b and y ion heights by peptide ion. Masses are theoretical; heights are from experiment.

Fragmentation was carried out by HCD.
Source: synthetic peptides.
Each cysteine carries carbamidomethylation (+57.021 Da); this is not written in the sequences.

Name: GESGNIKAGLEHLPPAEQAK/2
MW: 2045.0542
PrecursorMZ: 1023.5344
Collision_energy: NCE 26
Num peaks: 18
346.2085 5 y3
475.2511 4 y4
558.2518 8 b6
740.3937 100 y7
744.9121 5 y14++
757.3839 12 b8
853.4778 11 y8
914.9630 9 b18++
930.5023 22 y18++
950.4816 21 b19++
990.5367 9 y9
1056.5320 4 b11
1119.5793 4 y10
1193.5909 10 b12
1289.6848 10 y12
1306.6750 63 b13
1360.7219 13 y13
1488.8169 5 y14

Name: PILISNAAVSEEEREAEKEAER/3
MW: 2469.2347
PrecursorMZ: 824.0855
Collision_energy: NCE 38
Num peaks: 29
175.1190 33 y1
211.1441 100 b2
304.1616 2 y2
324.2282 50 b3
375.1987 17 y3
437.3122 3 b4
504.2412 4 y4
524.3442 1 b5
559.2834 9 y9++
623.8047 9 y10++
632.3362 11 y5
688.3260 7 y11++
709.4243 1 b7
752.8474 2 y12++
761.3788 2 y6
796.3633 8 y13++
832.4159 6 y7
845.8976 5 y14++
881.4161 12 y15++
916.9347 10 y16++
961.4585 5 y8
973.9561 10 y17++
1017.4722 42 y18++
1074.0142 25 y19++
1117.5596 1 y9
1130.5563 31 y20++
1187.0983 6 y21++
1246.6022 1 y10
1375.6448 1 y11

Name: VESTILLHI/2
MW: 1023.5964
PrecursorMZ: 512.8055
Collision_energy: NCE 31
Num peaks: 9
132.1019 15 y1
229.1183 71 b2
269.1608 100 y2
382.2449 34 y3
495.3289 29 y4
608.4130 24 y5
709.4607 10 y6
796.4927 78 y7
925.5353 19 y8

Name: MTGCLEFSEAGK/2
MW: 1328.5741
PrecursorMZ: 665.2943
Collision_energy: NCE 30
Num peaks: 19
147.1128 4 y1
204.1343 16 y2
233.0954 38 b2
275.1714 22 y3
290.1169 4 b3
404.2140 10 y4
450.1476 10 b4
491.2460 29 y5
520.7395 8 y9++
549.2502 1 y10++
563.2316 2 b5
599.7740 10 y11++
638.3144 54 y6
692.2742 1 b6
767.3570 69 y7
880.4411 63 y8
1040.4717 17 y9
1097.4932 100 y10
1198.5409 30 y11

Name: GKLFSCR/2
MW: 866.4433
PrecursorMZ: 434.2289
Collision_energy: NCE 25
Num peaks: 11
175.1190 2 y1
186.1237 42 b2
299.2078 16 b3
335.1496 2 y2
341.6707 1 y5++
405.7182 6 y6++
422.1816 21 y3
446.2762 3 b4
569.2501 74 y4
682.3341 100 y5
693.3389 1 b6

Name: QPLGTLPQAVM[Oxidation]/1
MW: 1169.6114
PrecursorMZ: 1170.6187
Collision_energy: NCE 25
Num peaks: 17
166.0532 1 y1
226.1186 1 b2
336.1588 2 y3
339.2027 1 b3
396.2242 15 b4
497.2718 6 b5
561.2701 100 y5
610.3559 15 b6
674.3542 8 y6
707.4086 1 b7
775.4019 1 y7
832.4233 5 y8
835.4672 2 b8
906.5043 5 b9
945.5074 3 y9
1005.5728 11 b10
1042.5602 2 y10